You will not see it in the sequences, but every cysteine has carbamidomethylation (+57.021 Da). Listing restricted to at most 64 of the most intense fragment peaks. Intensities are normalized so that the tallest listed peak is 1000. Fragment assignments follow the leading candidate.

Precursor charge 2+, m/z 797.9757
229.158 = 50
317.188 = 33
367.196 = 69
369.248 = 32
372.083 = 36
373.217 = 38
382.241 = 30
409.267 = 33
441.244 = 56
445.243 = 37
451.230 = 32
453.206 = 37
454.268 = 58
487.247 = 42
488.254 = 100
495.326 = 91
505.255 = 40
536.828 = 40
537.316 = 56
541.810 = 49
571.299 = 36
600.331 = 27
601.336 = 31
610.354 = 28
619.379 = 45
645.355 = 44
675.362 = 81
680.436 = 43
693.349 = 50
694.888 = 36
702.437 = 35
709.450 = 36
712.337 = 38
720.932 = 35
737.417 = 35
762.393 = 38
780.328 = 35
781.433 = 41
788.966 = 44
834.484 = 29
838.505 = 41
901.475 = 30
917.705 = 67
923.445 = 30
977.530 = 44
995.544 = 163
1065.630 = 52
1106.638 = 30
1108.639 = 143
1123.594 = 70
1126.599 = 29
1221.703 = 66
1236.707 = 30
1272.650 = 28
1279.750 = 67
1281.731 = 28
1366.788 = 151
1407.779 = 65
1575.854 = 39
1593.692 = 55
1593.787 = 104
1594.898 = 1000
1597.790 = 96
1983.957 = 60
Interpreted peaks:
ion	m/z
y2	229.158
b4	382.241
b5	495.326
y10-H2O++	541.810
b7	709.450
precursor-H2O++	788.966
b8	838.505
b11	1065.630
b12	1279.750
b13	1366.788
Candidates, best first: {"GVKPITLELGGK(hib)SPL": "low, 40%", "anything else": "low, 60%"}

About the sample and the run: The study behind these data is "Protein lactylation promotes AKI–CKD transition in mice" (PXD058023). Sampled organism(s): Mus musculus. Experimental condition: material: kidney. Digestion enzyme: trypsin. Instrument | timsTOF Pro. The software merged each recognised isotope cluster into one peak at charge 1.